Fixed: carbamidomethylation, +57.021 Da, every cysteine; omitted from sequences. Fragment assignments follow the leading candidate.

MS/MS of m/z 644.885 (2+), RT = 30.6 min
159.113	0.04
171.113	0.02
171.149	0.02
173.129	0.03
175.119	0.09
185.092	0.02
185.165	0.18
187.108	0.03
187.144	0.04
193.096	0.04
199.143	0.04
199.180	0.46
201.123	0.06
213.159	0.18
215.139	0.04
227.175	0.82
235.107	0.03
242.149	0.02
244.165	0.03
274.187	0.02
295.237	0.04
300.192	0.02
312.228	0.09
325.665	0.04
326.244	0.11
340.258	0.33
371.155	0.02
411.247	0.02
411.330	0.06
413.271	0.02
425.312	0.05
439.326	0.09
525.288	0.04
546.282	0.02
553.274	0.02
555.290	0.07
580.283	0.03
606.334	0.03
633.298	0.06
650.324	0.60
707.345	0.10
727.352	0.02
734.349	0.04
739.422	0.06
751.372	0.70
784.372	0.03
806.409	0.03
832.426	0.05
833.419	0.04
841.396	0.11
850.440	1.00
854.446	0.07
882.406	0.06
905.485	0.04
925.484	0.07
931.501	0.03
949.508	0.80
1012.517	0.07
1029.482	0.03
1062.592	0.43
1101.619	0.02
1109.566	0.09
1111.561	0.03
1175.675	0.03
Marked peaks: 171.149 (int. VV-CO), 173.129 (int. VT-CO), 175.119 (y1), 185.165 (int. IV-CO), 199.143 (int. VV), 199.180 (a2), 201.123 (int. VT), 213.159 (int. IV), 227.175 (b2), 300.192 (int. VVT), 312.228 (int. IVV), 325.665 (y5++), 326.244 (int. LIV), 340.258 (b3), 411.330 (a4), 425.312 (int. LIVV), 439.326 (b4), 553.274 (y4), 633.298 (y5-NH3), 650.324 (y5), 734.349 (y6-NH3), 751.372 (y6), 832.426 (y7-H2O), 833.419 (y7-NH3), 850.440 (y7), 931.501 (y8-H2O), 949.508 (y8), 1062.592 (y9), 1175.675 (y10)
Proposed sequence: LLIVVTPTYNR
Confidence: 0.99
Chemical formula: C60H101N15O16 | Calculated mass: 1287.7551 Da | Share of listed intensity explained: 82% | Backbone bonds with an ion: 8 of 10 | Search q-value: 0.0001 | Order taken from the database: T8-N10

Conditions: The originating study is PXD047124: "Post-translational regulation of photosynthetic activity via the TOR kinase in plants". The sample derives from Nicotiana benthamiana. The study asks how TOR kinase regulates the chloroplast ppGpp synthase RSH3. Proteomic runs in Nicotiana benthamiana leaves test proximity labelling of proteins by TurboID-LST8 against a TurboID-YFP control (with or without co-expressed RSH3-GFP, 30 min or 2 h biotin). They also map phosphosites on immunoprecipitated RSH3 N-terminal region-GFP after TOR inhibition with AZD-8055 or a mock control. Sample details: material: leaf; treatment: biotin labelling; extract: streptavidin enrichment of biotinylated proteins. enzyme=trypsin. Spectra were recorded on Q Exactive using HCD fragmentation.